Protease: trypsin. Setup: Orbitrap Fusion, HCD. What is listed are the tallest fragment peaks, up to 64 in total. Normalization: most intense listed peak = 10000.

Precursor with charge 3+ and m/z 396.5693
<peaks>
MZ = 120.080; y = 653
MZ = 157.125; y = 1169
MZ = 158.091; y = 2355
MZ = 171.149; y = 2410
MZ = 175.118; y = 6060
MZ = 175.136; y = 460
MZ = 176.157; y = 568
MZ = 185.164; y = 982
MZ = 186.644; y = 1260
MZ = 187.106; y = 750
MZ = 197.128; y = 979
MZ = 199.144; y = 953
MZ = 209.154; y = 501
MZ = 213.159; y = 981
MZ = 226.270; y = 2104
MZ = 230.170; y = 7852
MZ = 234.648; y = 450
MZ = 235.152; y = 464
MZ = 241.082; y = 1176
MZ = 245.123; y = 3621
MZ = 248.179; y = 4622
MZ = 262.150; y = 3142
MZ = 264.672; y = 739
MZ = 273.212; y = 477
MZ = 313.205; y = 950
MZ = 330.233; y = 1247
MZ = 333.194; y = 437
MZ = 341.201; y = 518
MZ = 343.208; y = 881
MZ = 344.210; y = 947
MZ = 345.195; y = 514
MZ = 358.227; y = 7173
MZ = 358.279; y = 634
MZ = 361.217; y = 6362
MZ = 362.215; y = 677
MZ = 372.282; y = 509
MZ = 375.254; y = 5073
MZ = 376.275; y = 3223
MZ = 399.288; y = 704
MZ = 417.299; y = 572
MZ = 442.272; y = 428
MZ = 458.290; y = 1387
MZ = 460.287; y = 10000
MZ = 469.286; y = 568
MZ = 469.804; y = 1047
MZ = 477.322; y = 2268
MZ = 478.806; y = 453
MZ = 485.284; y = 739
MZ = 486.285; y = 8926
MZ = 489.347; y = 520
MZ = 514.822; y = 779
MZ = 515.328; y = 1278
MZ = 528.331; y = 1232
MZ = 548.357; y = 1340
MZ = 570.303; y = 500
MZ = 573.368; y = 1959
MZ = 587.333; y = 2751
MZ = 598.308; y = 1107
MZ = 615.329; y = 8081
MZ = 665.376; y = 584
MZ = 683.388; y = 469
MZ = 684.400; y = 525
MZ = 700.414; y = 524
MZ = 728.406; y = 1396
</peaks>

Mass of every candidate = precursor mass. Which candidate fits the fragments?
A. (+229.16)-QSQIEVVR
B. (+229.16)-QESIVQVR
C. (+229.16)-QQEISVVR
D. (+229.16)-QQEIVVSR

The answer is D. b and y ions matched: 2 for A, 2 for B, 7 for C and 9 for D.

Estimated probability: 0.99
Fragment assignments:
y1-NH3+: 158.091
int. VV-CO: 171.149
y1+: 175.118
int. IV-CO: 185.164
int. VS: 187.106
int. VV: 199.144
int. IV: 213.159
tag ion: 230.170
y2-NH3+: 245.123
y2+: 262.150
a1+: 330.233
y3-H2O+: 343.208
b1+: 358.227
y3+: 361.217
y4-H2O+: 442.272
a2+: 458.290
y4+: 460.287
b2+: 486.285
y5+: 573.368
a3+: 587.333
b3+: 615.329
y6-H2O+: 684.400
a4+: 700.414
b4+: 728.406